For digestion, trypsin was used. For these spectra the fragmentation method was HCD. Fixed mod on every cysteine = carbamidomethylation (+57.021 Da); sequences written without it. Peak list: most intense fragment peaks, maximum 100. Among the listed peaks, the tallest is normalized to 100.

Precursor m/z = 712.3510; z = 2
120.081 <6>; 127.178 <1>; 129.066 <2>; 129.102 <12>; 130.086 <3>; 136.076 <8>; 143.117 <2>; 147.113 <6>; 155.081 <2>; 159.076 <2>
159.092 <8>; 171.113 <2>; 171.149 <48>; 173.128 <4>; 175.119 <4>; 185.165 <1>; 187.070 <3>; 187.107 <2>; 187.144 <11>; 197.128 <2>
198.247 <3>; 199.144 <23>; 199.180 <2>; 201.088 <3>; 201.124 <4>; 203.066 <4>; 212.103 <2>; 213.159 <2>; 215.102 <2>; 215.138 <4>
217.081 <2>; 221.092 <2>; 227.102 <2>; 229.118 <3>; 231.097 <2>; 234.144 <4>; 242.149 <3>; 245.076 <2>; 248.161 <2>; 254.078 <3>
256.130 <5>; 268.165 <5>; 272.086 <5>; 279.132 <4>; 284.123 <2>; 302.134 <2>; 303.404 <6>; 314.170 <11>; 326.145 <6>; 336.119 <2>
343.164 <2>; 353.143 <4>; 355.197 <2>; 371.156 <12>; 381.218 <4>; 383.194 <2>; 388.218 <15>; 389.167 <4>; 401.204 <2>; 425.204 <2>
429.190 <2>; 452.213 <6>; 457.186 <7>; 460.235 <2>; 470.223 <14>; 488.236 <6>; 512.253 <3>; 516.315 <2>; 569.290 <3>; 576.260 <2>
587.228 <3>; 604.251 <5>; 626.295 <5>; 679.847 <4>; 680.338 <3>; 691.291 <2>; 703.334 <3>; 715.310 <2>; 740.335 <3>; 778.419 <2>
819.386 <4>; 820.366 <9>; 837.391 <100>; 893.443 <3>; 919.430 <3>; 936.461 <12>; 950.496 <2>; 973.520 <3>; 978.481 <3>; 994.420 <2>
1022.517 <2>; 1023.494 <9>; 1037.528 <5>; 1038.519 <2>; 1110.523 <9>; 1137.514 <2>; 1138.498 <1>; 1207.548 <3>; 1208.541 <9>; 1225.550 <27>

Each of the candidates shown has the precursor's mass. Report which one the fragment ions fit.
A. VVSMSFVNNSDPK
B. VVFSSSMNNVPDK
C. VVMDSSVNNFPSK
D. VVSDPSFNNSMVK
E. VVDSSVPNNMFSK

E, sequence VVDSSVPNNMFSK.

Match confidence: 0.99
Interpreted peaks:
120.08 → Imm-F
129.10 → y1-H2O
130.09 → y1-NH3
147.11 → y1
171.15 → a2
187.11 → SV internal
197.13 → VP internal
199.14 → b2
203.07 → DS internal
212.10 → PN internal
215.10 → VD internal
234.14 → y2
284.12 → VDS-H2O internal
302.13 → VDS internal
314.17 → b3
326.15 → PNN internal
383.19 → b4-H2O
389.17 → VDSS internal
401.20 → b4
457.19 → PNNM internal
470.22 → b5-H2O
488.24 → b5
512.25 → y4
569.29 → b6-H2O
604.25 → PNNMF internal
626.30 → y5
691.29 → PNNMFS internal
740.34 → y6
819.39 → y7-H2O
820.37 → y7-NH3
837.39 → y7
919.43 → y8-NH3
936.46 → y8
1023.49 → y9
1110.52 → y10
1207.55 → y11-H2O
1225.55 → y11